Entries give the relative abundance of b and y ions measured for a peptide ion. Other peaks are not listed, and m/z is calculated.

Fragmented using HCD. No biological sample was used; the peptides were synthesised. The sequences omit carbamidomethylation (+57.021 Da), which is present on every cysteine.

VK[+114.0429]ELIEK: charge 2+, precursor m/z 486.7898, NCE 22
147.113,0.420 [y1]
276.155,0.350 [y2]
342.214,0.310 [b2]
389.239,0.190 [y3]
437.256,0.330 [y6^2+]
471.256,0.100 [b3]
502.324,0.090 [y4]
584.340,0.160 [b4]
631.366,1.000 [y5]
697.424,0.300 [b5]
826.467,0.390 [b6]
873.504,0.350 [y6]

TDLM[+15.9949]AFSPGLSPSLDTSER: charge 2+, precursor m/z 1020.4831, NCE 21
477.201,0.089 [b4]
492.241,0.036 [y4]
548.238,0.161 [b5]
607.268,0.054 [y5]
673.333,0.018 [y13^2+]
695.307,0.268 [b6]
782.339,0.375 [b7]
855.904,0.054 [y16^2+]
904.437,0.322 [y8]
912.446,0.071 [y17^2+]
991.469,0.339 [y9]
1049.497,0.143 [b10]
1104.553,0.036 [y10]
1136.529,0.143 [b11]
1161.575,0.054 [y11]
1258.627,1.000 [y12]
1345.659,0.554 [y13]
1492.728,0.143 [y14]
1563.765,0.107 [y15]

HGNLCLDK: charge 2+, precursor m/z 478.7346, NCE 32
147.113,0.580 [y1]
195.088,0.400 [b2]
211.611,0.010 [b4^2+]
262.140,0.720 [y2]
291.626,0.070 [b5^2+]
309.131,0.270 [b3]
375.224,0.180 [y3]
422.215,0.430 [b4]
535.254,0.200 [y4]
582.245,0.560 [b5]
648.339,0.120 [y5]
695.329,0.280 [b6]
762.381,0.180 [y6]
810.356,0.400 [b7]
819.403,1.000 [y7]

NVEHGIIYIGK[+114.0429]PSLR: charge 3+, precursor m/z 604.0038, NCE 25
175.119,0.020 [y1]
214.119,0.050 [b2]
236.648,0.100 [y4^2+]
343.161,0.020 [b3]
357.716,0.110 [y5^2+]
375.235,0.020 [y3]
382.208,0.040 [b7^2+]
386.227,0.230 [y6^2+]
442.769,0.230 [y7^2+]
463.740,0.120 [b8^2+]
472.288,0.990 [y4]
480.220,0.030 [b4]
520.282,0.040 [b9^2+]
524.301,0.080 [y8^2+]
537.242,0.030 [b5]
548.793,0.010 [b10^2+]
580.843,0.020 [y9^2+]
650.326,0.230 [b6]
665.896,0.020 [y11^2+]
669.862,0.130 [b11^2+]
714.426,0.130 [y5]
734.425,0.100 [y12^2+]
763.410,0.520 [b7]
771.447,1.000 [y6]
798.946,0.160 [y13^2+]
848.481,0.030 [y14^2+]
884.531,0.230 [y7]
926.473,0.670 [b8]
1039.557,0.220 [b9]
1047.595,0.100 [y8]
1096.579,0.080 [b10]
1160.679,0.010 [y9]
1338.716,0.020 [b11]

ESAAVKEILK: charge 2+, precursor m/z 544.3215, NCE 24
147.113,0.790 [y1]
217.082,0.180 [b2]
260.197,0.310 [y2]
288.119,0.270 [b3]
359.156,0.340 [b4]
373.281,0.220 [y3]
400.766,0.160 [y7^2+]
436.284,0.980 [y8^2+]
458.225,0.210 [b5]
479.800,1.000 [y9^2+]
502.324,0.270 [y4]
630.419,0.940 [y5]
715.362,0.220 [b7]
729.487,0.800 [y6]
800.524,0.710 [y7]
828.446,0.390 [b8]
871.561,0.610 [y8]
941.530,0.630 [b9]
958.593,0.100 [y9]

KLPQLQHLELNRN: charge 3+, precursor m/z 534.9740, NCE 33
133.061,0.112 [y1]
242.186,0.112 [b2]
289.162,0.022 [y2]
403.205,0.045 [y3]
423.253,0.034 [b7^2+]
448.241,0.101 [y7^2+]
512.270,0.011 [y8^2+]
516.289,0.124 [y4]
568.812,0.079 [y9^2+]
632.841,0.079 [y10^2+]
645.331,0.213 [y5]
681.368,1.000 [y11^2+]
708.440,0.022 [b6]
737.910,0.079 [y12^2+]
758.416,0.157 [y6]
845.499,0.011 [b7]
895.474,0.124 [y7]
1023.533,0.056 [y8]
1136.617,0.056 [y9]

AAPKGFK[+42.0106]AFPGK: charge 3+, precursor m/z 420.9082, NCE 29
143.081,0.350 [b2]
147.113,0.120 [y1]
204.134,0.190 [y2]
224.631,0.020 [y4^2+]
301.187,1.000 [y3]
345.203,0.010 [y6^2+]
448.255,0.200 [y4]
511.295,0.200 [y9^2+]
519.293,0.170 [y5]
559.821,0.600 [y10^2+]
595.340,0.040 [y11^2+]
689.398,0.050 [y6]
742.425,0.020 [b7]
836.466,0.040 [y7]
893.488,0.380 [y8]
1021.583,0.080 [y9]

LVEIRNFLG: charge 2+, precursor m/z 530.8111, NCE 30
189.123,0.080 [y2]
213.160,0.300 [b2]
342.202,0.060 [b3]
363.219,0.020 [b6^2+]
436.753,0.040 [b7^2+]
606.336,0.080 [y5]
611.388,0.020 [b5]
719.420,0.210 [y6]
725.430,0.070 [b6]
848.462,1.000 [y7]
872.499,0.310 [b7]
947.531,0.150 [y8]

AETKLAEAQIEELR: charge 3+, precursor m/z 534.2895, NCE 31
175.119,0.140 [y1]
201.087,0.310 [b2]
288.203,0.210 [y2]
330.190,0.060 [y5^2+]
394.219,0.030 [y6^2+]
407.719,0.050 [b8^2+]
417.246,0.260 [y3]
471.748,0.030 [b9^2+]
543.314,0.150 [b5]
546.288,1.000 [y4]
614.351,0.200 [b6]
659.372,0.820 [y5]
700.891,0.110 [y12^2+]
743.393,0.300 [b7]
765.412,0.050 [y13^2+]
787.431,0.190 [y6]
814.430,0.200 [b8]
858.468,0.070 [y7]
942.489,0.230 [b9]
987.511,0.040 [y8]
1058.548,0.030 [y9]
1171.632,0.040 [y10]

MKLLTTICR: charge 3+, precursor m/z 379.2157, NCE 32
175.119,0.250 [y1]
224.620,0.040 [y3^2+]
260.143,0.080 [b2]
335.150,1.000 [y2]
373.227,0.090 [b3]
448.234,0.700 [y3]
486.311,0.040 [b4]
549.281,0.510 [y4]
587.359,0.020 [b5]
650.329,0.130 [y5]
688.406,0.020 [b6]
763.413,0.070 [y6]
876.497,0.040 [y7]

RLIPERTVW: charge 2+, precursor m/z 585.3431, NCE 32
205.097,0.490 [y1]
270.192,0.080 [b2]
383.240,0.380 [b6^2+]
383.277,0.440 [b3]
433.764,0.340 [b7^2+]
483.298,0.510 [b8^2+]
561.314,0.350 [y4]
609.372,0.400 [b5]
787.410,1.000 [y6]
900.494,0.510 [y7]
1013.578,0.500 [y8]

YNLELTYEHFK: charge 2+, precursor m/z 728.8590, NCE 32
147.113,0.050 [y1]
278.114,1.000 [b2]
294.181,0.130 [y2]
391.198,0.190 [b3]
431.240,0.250 [y3]
469.243,0.020 [y7^2+]
520.240,0.080 [b4]
533.764,0.010 [y8^2+]
560.283,0.110 [y4]
590.306,0.060 [y9^2+]
633.324,0.010 [b5]
647.327,0.040 [y10^2+]
723.346,0.170 [y5]
824.394,0.400 [y6]
937.478,0.460 [y7]
1066.520,0.370 [y8]
1179.604,0.280 [y9]
1293.647,0.040 [y10]

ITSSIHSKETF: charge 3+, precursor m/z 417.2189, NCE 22
166.086,0.060 [y1]
215.139,0.070 [b2]
267.134,0.030 [y2]
374.685,0.020 [y6^2+]
431.227,0.020 [y7^2+]
474.743,0.040 [y8^2+]
518.259,0.470 [y9^2+]
568.783,1.000 [y10^2+]
611.304,0.040 [y5]
748.362,0.050 [y6]

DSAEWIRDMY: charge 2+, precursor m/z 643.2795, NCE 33
182.081,0.300 [y1]
203.066,0.210 [b2]
274.103,0.100 [b3]
403.146,0.140 [b4]
442.210,0.020 [y6^2+]
584.250,0.430 [y4]
589.225,0.060 [b5]
697.334,0.560 [y5]
858.410,0.050 [b7]
883.413,1.000 [y6]
973.437,0.320 [b8]
1012.456,0.470 [y7]
1083.493,0.200 [y8]
1104.478,0.090 [b9]